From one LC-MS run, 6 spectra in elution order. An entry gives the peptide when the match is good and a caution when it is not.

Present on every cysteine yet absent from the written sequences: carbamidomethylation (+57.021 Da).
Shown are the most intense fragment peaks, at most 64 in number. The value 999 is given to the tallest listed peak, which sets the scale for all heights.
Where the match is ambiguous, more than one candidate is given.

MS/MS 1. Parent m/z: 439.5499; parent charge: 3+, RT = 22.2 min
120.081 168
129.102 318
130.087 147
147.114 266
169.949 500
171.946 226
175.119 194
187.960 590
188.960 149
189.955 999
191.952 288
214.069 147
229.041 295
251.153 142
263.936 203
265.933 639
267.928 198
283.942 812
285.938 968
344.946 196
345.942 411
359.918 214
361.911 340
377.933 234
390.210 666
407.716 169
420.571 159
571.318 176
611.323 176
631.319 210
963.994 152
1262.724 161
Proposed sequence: unidentified

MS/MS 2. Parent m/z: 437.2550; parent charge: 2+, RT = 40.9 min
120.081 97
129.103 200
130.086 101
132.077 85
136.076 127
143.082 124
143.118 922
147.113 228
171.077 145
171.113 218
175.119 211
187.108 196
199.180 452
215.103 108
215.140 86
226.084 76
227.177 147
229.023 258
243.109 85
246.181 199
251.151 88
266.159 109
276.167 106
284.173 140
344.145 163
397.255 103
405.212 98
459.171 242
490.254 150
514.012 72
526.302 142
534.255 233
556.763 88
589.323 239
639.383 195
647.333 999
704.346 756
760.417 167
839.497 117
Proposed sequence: LIIEETR
Assignment confidence: probable
Mass error: -1.5 ppm; Cleavages seen: 6 of 6; Protein match: Rho guanine nucleotide exchange factor 6 (ARHGEF6, Q15052); Protein's organism: Homo sapiens
Identified fragments: 175.12 is y1; 276.17 is y2; 405.21 is y3; 534.26 is y4; 647.33 is y5; 760.42 is y6; 227.18 is b2; 199.18 is a2

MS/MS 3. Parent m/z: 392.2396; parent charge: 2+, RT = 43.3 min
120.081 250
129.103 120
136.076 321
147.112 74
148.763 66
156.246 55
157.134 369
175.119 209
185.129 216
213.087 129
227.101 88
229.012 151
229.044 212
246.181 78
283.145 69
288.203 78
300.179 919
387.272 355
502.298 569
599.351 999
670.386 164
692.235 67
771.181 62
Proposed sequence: IAPDVLR
Assignment confidence: secure
Mass error: -0.5 ppm; Cleavages seen: 6 of 6
Identified fragments: 175.12 is y1; 288.20 is y2; 387.27 is y3; 502.30 is y4; 599.35 is y5; 300.18 is y5++; 670.39 is y6; 185.13 is b2; 157.13 is a2; 213.09 is int(PD)

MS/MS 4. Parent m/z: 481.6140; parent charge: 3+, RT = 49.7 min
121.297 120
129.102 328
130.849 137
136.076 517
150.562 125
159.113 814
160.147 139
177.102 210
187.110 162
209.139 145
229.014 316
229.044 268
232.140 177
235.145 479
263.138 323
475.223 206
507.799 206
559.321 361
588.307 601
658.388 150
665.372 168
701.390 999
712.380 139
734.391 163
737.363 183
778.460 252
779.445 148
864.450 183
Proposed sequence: no peptide assigned

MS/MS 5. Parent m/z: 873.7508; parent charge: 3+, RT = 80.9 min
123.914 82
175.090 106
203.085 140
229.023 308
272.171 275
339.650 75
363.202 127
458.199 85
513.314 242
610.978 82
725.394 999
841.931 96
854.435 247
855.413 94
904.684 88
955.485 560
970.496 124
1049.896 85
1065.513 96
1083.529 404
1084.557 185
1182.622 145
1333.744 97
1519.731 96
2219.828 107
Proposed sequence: AMSSVGIQTISDCSVQTEPDQLPR
Assignment confidence: probable
Mass error: -0.4 ppm; Cleavages seen: 8 of 23; Protein match: Protein bassoon (BSN, Q9UPA5); Protein's organism: Homo sapiens
Identified fragments: 272.17 is y2; 513.31 is y4; 725.39 is y6; 363.20 is y6++; 854.44 is y7; 955.49 is y8; 1083.53 is y9; 1182.62 is y10; 203.09 is b2; 970.50 is b10-H2O; 175.09 is a2

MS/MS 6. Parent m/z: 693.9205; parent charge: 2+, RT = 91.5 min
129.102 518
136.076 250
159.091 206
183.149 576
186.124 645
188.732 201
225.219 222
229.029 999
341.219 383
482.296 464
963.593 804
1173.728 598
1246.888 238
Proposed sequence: NVPLPVIAELPPK
Assignment confidence: probable
Mass error: -1.3 ppm; Cleavages seen: 3 of 12
Identified fragments: 341.22 is y3; 963.59 is y9; 482.30 is y9++; 1173.73 is y11; 129.10 is y1-H2O; 186.12 is a2

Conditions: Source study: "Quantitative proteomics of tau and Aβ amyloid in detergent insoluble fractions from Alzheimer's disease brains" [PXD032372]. The sample was prepared from Homo sapiens. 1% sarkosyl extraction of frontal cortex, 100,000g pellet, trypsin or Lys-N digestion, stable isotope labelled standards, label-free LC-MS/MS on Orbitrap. Sample details: material: frontal cortex; clinical group: Alzheimer's disease. Digestion protease: trypsin. Fragmentation by HCD; spectra measured on Orbitrap Eclipse.